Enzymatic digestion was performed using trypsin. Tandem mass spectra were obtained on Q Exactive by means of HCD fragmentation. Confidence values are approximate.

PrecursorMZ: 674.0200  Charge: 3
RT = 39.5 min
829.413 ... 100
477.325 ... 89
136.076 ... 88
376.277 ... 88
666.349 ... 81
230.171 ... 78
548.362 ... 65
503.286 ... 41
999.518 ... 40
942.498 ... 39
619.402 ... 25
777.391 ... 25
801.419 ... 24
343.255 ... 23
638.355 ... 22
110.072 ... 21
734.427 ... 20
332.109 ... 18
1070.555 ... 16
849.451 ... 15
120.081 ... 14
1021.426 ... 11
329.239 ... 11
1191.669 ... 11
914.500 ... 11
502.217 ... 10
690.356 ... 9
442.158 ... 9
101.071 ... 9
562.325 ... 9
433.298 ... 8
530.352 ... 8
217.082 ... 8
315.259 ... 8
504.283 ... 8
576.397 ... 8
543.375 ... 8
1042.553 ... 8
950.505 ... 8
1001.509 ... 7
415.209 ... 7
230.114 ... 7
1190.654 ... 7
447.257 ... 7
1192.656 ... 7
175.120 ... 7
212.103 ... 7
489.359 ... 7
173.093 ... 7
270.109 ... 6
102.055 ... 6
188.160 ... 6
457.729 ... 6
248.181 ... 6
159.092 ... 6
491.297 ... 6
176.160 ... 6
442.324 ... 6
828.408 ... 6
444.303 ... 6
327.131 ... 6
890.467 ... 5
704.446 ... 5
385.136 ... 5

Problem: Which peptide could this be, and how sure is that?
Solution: [+229.1629]-LC[+57.0215]YYIGATDDAATK[+229.1629]
Chance of being right: 99%

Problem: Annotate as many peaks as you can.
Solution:
m/z 829.41: b4
m/z 477.33: y2
m/z 136.08: imm(Y)
m/z 376.28: y1
m/z 666.35: b3
m/z 230.17: tag ion
m/z 548.36: y3
m/z 503.29: b2
m/z 999.52: b6
m/z 942.50: b5
m/z 619.40: y4
m/z 801.42: a4
m/z 343.26: b1
m/z 638.36: a3
m/z 734.43: y5
m/z 332.11: int TDD
m/z 1070.56: b7
m/z 849.45: y6
m/z 914.50: a5
m/z 530.35: y3-H2O
m/z 217.08: int TD
m/z 315.26: a1
m/z 950.51: y7
m/z 230.11: int GAT
m/z 212.10: int GAT-H2O
m/z 173.09: int AT

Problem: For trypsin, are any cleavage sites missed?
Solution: There are none.